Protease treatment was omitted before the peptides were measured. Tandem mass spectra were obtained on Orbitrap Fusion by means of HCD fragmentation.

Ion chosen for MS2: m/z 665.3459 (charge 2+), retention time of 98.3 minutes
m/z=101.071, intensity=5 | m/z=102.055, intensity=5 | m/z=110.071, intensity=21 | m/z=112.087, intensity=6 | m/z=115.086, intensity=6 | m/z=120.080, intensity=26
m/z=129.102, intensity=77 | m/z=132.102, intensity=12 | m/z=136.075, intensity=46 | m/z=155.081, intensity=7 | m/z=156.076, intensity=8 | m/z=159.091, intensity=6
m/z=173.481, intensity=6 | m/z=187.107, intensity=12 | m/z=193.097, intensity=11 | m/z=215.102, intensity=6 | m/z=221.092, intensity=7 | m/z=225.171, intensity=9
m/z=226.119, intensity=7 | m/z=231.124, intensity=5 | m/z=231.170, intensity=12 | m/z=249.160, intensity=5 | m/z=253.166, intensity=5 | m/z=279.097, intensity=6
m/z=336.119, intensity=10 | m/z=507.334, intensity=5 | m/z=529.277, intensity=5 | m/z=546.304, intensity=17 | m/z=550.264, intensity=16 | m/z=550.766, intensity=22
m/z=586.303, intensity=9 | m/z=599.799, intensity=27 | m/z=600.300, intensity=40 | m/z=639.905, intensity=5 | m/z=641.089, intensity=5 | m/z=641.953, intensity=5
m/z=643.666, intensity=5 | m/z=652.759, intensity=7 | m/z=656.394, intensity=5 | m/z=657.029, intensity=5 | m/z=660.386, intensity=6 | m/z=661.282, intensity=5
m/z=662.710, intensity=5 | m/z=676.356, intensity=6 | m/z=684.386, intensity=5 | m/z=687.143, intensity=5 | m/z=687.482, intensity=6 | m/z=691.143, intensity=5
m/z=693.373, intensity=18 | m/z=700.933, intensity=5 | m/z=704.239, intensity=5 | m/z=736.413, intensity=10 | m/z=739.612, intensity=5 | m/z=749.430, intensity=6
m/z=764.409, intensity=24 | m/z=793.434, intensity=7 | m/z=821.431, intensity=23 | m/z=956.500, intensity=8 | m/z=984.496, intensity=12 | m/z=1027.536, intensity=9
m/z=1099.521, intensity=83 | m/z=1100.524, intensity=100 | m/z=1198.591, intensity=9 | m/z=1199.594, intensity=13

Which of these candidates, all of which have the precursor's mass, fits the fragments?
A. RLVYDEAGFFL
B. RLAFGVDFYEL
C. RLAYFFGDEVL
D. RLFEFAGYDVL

It's D: RLFEFAGYDVL. b and y ions with a match: 3 for A, 3 for B, 6 for C and 11 for D.

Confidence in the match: high
Ions assigned:
102.06  E immonium
112.09  R-NH3 immonium
120.08  F immonium
132.10  y1+
136.08  Y immonium
231.17  y2+
253.17  b2-NH3+
336.12  int GYD
529.28  b4-NH3+
546.30  b4+
550.26  b9++
550.77  b9++ 13C
599.80  b10++
693.37  b5+
736.41  a6+
764.41  b6+
793.43  a7+
821.43  b7+
956.50  a8+
984.50  b8+
1099.52  b9+
1100.52  b9+ 13C
1198.59  b10+